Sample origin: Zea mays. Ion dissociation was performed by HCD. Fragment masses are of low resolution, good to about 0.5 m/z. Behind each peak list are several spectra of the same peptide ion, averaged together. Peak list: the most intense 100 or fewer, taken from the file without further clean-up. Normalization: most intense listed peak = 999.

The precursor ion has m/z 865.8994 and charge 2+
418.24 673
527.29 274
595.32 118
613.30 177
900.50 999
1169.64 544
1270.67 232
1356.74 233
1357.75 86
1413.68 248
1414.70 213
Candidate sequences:
#1 GMEGSTLGVWSAHGEGR: 60%
Matched peaks:
y4 418.24
y14 1413.68
y13 1356.74
y14 isotope 1414.70
y13 isotope 1357.75